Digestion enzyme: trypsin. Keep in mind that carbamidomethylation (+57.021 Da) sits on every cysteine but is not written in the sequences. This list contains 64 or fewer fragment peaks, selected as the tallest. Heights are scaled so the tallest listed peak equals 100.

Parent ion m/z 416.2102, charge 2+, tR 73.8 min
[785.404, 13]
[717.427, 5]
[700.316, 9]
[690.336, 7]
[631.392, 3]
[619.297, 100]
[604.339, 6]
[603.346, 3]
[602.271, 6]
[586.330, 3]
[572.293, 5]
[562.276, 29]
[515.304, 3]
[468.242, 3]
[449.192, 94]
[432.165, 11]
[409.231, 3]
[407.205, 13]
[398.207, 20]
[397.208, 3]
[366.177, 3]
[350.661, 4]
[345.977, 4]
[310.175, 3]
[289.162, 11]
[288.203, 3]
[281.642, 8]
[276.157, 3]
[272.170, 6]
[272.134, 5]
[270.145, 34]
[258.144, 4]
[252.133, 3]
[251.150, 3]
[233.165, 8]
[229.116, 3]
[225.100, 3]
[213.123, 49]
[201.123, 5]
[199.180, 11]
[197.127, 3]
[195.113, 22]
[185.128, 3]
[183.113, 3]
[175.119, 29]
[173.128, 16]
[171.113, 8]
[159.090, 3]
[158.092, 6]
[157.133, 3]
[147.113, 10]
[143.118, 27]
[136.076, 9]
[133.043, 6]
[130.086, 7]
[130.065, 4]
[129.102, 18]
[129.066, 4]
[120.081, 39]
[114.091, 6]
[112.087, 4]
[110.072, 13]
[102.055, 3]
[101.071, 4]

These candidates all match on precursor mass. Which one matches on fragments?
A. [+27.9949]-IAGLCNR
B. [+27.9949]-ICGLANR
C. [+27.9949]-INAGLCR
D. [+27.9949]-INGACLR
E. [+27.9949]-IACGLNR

A fits best. Matches (b and y ions) = 9 for A, 3 for B, 2 for C, 3 for D and 5 for E.

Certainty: 0.85
Peak annotations:
619.297 → y5
449.192 → y3
213.123 → b2
270.145 → b3
175.119 → y1
562.276 → y4
143.118 → GL-28 internal
195.113 → b2-18
407.205 → precursor-18(2+)
289.162 → y2
432.165 → y3-17
281.642 → y4(2+)
171.113 → GL internal
690.336 → y6
602.271 → y5-17
158.092 → y1-17
133.043 → imm. C(cam)
114.091 → a1
272.134 → y2-17
101.071 → AG-28 internal
129.066 → AG internal
112.087 → imm. R-17
252.133 → b3-18
185.128 → a2